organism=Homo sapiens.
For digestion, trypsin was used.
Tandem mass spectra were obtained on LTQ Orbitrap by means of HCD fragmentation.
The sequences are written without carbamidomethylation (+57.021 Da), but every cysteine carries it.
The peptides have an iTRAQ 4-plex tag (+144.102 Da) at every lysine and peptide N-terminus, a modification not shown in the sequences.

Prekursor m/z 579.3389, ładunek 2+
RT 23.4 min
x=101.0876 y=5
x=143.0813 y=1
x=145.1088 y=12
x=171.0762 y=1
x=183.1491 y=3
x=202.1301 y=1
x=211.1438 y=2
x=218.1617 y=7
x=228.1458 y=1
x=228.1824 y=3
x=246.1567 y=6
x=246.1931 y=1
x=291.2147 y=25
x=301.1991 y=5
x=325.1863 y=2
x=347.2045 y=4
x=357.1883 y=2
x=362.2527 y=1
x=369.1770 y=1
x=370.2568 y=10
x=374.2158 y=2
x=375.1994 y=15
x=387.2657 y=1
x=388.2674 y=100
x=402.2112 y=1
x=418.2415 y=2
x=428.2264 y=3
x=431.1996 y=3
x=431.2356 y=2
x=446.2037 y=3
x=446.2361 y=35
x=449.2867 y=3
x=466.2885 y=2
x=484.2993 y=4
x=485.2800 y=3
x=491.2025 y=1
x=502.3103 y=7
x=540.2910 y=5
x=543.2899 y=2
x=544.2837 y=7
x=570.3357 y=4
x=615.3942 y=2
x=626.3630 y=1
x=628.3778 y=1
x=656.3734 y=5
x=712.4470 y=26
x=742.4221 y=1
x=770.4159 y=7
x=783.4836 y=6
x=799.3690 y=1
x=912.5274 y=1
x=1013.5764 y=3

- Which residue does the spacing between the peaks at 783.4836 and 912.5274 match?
  Spacing 129.0438 -> glutamate (E), residue mass 129.0426.

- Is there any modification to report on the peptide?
  No modification to report.

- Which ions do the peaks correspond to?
  y1 = 291.2147, y2 = 388.2674, y3 = 502.3103, y4 = 615.3942, y5 = 712.4470, y6 = 783.4836, y7 = 912.5274, b1 = 246.1567, b2 = 375.1994, b3 = 446.2361, b4 = 543.2899, b5 = 656.3734, b6 = 770.4159, y2-18 = 370.2568, y3-18 = 484.2993, y3-17 = 485.2800, b2-18 = 357.1883, b3-18 = 428.2264, a1 = 218.1617, a2 = 347.2045, a3 = 418.2415, a5 = 628.3778, a6 = 742.4221, precursor-18^2+ = 570.3357, int(PL-28) = 183.1491, int(PL) = 211.1438, int(PLN) = 325.1863, intact tag = 145.1088

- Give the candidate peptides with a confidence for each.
  TEAPLNPK
Chance of being right: 0.99
Also possible: none

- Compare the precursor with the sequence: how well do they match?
  Computed m/z 579.3421, giving -5.4 ppm error.

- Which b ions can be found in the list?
  b1, b2, b3, b4, b5 and b6.

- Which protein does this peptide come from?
  Actin, cytoplasmic 2 (ACTG1, P63261), residues 106 to 113 (shared; other genes: 10).